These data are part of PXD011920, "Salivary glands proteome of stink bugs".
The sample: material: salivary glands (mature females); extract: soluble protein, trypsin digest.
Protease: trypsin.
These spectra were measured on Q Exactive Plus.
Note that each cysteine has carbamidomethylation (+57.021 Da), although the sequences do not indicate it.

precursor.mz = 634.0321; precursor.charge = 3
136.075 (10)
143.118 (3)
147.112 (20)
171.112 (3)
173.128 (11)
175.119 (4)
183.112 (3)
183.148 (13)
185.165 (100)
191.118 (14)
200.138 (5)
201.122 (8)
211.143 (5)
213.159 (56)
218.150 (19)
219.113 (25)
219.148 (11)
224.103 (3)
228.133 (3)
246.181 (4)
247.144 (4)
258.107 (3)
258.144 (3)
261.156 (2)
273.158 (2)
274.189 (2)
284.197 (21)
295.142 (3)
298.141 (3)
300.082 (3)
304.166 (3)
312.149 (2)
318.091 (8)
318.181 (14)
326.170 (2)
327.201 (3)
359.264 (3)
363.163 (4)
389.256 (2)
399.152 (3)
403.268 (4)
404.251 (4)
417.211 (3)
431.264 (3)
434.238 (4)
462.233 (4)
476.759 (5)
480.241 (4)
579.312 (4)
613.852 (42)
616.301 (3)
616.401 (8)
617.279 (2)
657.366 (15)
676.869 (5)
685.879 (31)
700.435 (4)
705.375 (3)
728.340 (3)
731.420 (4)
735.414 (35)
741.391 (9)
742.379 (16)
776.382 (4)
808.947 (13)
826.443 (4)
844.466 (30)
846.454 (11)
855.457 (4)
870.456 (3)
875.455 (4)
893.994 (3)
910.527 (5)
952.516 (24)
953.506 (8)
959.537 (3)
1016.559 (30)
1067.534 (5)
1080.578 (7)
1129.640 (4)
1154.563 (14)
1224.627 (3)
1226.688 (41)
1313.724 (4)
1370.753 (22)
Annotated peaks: 147.112: y1, 246.181: y2, 359.264: y3, 616.401: y5, 731.420: y6, 846.454: y7, 959.537: y8, 1016.559: y9, 1129.640: y10, 1226.688: y11, 613.852: y11++, 1313.724: y12, 657.366: y12++, 1370.753: y13, 685.879: y13++, 735.414: y14++, 808.947: y15++, 844.466: y16++, 893.994: y17++, 213.159: b2, 284.197: b3, 431.264: b4, 676.869: y13-H2O++, 185.165: a2, 403.268: a4, 143.118: internal VA-CO, 171.112: internal VA, 183.148: internal PI-CO, 191.118: internal AF-CO, 211.143: internal PI, 219.113: internal AF, 219.148: internal FV-CO, 247.144: internal FV, 258.144: internal KE, 304.166: internal FVG, 318.181: internal VAF
Top candidate: IVAFVGSPIGLDDKELVK (0.99)
Mods: none
Calculated mass: 1899.0717 Da
Matched intensity: 70%
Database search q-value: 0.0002
Observed mass: 1899.074 Da
Residues whose order the peaks leave open: K14-E15